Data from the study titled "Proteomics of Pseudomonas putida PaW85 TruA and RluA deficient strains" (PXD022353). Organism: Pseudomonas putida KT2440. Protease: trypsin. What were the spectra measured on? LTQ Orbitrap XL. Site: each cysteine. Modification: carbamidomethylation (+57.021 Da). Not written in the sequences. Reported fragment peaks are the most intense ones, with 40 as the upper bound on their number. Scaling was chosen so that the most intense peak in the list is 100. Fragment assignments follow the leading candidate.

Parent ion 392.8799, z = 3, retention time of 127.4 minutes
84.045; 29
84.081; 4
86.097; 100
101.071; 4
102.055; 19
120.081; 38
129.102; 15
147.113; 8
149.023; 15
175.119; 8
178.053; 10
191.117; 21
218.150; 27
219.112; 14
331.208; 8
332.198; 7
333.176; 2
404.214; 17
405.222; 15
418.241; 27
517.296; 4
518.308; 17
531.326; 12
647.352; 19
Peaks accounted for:
| m/z | ion |
|---|---|
| 147.11 | y1 +K |
| 218.15 | y2 +A |
| 333.18 | y3 +D |
| 404.21 | y4 +A |
| 517.30 | y5 +I |
| 219.11 | b2 +AF |
| 332.20 | b3 +I |
| 129.10 | y1-H2O |
| 191.12 | a2 |
| 84.05 | imm. E-H2O |
| 84.08 | imm. K-NH3 |
| 86.10 | imm. L/I |
| 101.07 | imm. Q |
| 102.06 | imm. E |
| 120.08 | imm. F |
Peptide matches:
- AFIAEQIADAK	0.99
Molecular formula: C53H85N13O17; Theoretical neutral mass: 1175.6186 Da; Matched intensity: 70%; Cleavages seen: 7 of 10; Species: Pseudomonas putida; Observed mass: 1175.618 Da; Residues whose order the peaks leave open: A1-F2, A4-Q6
Probably mixed in: RFTIELSGVR, charge 3, m/z 393.23; its peaks: y1 175.12, y3 331.21, b3 405.22, y4 418.24, b4 518.31, y5 531.33, b5 647.35